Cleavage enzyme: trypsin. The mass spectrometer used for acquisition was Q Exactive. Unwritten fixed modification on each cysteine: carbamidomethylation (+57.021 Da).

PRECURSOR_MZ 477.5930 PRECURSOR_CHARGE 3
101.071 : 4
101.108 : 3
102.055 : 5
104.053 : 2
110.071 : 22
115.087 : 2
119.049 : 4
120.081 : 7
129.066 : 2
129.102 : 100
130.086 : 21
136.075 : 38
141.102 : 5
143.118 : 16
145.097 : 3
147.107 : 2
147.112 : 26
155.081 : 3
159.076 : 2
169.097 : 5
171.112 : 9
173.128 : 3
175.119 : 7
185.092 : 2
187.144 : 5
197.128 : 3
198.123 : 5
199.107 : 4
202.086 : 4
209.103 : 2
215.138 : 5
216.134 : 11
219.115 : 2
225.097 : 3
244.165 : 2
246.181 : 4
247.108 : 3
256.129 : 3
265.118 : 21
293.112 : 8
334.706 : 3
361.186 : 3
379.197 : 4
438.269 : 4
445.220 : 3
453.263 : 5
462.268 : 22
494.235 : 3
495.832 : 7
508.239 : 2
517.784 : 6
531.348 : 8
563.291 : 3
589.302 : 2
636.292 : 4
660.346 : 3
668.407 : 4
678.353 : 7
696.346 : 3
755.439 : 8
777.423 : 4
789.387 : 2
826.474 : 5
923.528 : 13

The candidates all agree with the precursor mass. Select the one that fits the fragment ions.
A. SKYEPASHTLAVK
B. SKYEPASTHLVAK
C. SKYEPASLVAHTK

A
b and y ions matched in the spectrum: 12 for A, 10 for B and 10 for C.

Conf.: near certain, 99%
Peak identities: 147.112 is y1 +K, 246.181 is y2 +V, 531.348 is y5 +TLA, 668.407 is y6 +H, 334.706 is y6(2+), 755.439 is y7 +S, 826.474 is y8 +A, 923.528 is y9 +P, 462.268 is y9(2+), 216.134 is b2 +SK, 379.197 is b3 +Y, 508.239 is b4 +E, 129.102 is y1-H2O, 130.086 is y1-NH3, 453.263 is y9-H2O(2+), 517.784 is y10-H2O(2+), 198.123 is b2-H2O, 199.107 is b2-NH3, 361.186 is b3-H2O, 141.102 is int. PA-CO, 143.118 is int. AV-CO, 159.076 is int. AS, 169.097 is int. PA, 171.112 is int. AV, 187.144 is int. TL-CO, 197.128 is int. TL-H2O, 215.138 is int. TL, 225.097 is int. SH, 256.129 is int. PAS, 265.118 is int. YE-CO, 293.112 is int. YE, 494.235 is int. PASHT, 101.108 is imm K, 102.055 is imm E, 110.071 is imm H, 136.075 is imm Y